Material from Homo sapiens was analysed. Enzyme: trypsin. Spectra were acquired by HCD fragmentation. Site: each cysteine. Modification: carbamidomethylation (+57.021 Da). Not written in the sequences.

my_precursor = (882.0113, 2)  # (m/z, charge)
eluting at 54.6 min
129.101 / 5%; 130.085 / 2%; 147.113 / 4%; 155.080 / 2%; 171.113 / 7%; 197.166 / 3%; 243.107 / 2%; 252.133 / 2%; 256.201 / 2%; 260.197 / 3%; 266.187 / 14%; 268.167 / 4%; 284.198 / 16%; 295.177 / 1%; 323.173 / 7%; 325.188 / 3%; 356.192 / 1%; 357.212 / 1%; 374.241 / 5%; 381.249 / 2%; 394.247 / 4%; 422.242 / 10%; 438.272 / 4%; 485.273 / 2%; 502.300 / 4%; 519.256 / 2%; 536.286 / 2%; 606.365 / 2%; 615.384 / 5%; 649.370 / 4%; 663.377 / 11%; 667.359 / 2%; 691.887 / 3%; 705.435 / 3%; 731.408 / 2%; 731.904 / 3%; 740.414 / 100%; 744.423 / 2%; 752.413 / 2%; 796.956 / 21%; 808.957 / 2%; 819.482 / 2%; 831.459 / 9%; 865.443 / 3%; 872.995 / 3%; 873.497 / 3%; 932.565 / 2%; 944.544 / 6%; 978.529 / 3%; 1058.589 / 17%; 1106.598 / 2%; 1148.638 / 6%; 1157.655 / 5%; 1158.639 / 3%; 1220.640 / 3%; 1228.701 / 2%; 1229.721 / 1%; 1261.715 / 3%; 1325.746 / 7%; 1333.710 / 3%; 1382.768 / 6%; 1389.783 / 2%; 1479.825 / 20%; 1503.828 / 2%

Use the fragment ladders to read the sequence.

From precursor m/z 882.0113 and charge 2+, the neutral mass comes to 1762.008 Da.

y series (read from the C-terminus; start 19.018, water plus a proton):
y1 147.113: +128.095 = K
y2 260.197: +113.084 = L/I
y3 374.241: +114.044 = N
y4 502.300: +128.059 = Q
y5 615.384: +113.084 = L/I
y6 744.423: +129.039 = E
y7 831.459: +87.036 = S
y8 944.544: +113.085 = L/I
y9 1058.589: +114.045 = N
y10 1157.655: +99.066 = V
y11 1228.701: +71.046 = A
y12 1325.746: +97.045 = P
y13 1382.768: +57.022 = G
y14 1479.825: +97.057 = P
What remains between the final y ion and the whole peptide (MH+)? 283.19 = a stretch of undetermined residues

b series | from N-terminus | start H+ (1.007):
b? 171.113: +170.106 = a gap that could be A + V, or G + L/I
b? 284.198: +113.085 = L/I
b? 381.249: +97.051 = P
b? 438.272: +57.023 = G
b? 606.365: +168.093 = a gap that could be A + P
b? 705.435: +99.070 = V
b? 819.482: +114.047 = N
b? 932.565: +113.083 = L/I
b? 1148.638: +216.073 = a gap that could be D + T, or E + S
b? 1261.715: +113.077 = L/I
b? 1389.783: +128.068 = Q
b? 1503.828: +114.045 = N
Spacing between the final b ion and MH+ minus water: 241.18 = a gap that could be K + L/I

These steps get as far as [170.106]LPGPAVNLSELQNLK, leaving the gaps open. Mass does not tell L from I, so L stands for either.

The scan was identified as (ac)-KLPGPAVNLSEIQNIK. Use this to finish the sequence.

Gap 170.106 -> (ac)-K (170.106)
Whole peptide: calculated 1761.999 Da, measured 1762.008.

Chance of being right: 99%
Fragment annotation: [(129.101, "y1-H2O"), (130.085, "y1-NH3"), (147.113, "y1"), (155.080, "PG internal"), (171.113, "b1"), (243.107, "QN internal"), (252.133, "PGP internal"), (256.201, "a2"), (260.197, "y2"), (266.187, "b2-H2O"), (268.167, "LPG internal"), (284.198, "b2"), (323.173, "PGPA internal"), (325.188, "GPAV internal"), (356.192, "IQN internal"), (357.212, "y3-NH3"), (374.241, "y3"), (381.249, "b3"), (422.242, "PGPAV internal"), (438.272, "b4"), (485.273, "y4-NH3"), (502.300, "y4"), (536.286, "PGPAVN internal"), (606.365, "b6"), (615.384, "y5"), (663.377, "y12++"), (691.887, "y13++"), (705.435, "b7"), (731.408, "y14-H2O++"), (731.904, "y14-NH3++"), (740.414, "y14++"), (744.423, "y6"), (752.413, "b14++"), (796.956, "y15++"), (808.957, "b15++"), (819.482, "b8"), (831.459, "y7"), (873.497, "prec-NH3++"), (932.565, "b9"), (944.544, "y8"), (1058.589, "y9"), (1148.638, "b11"), (1157.655, "y10"), (1228.701, "y11"), (1261.715, "b12"), (1325.746, "y12"), (1382.768, "y13"), (1389.783, "b13"), (1479.825, "y14"), (1503.828, "b14")]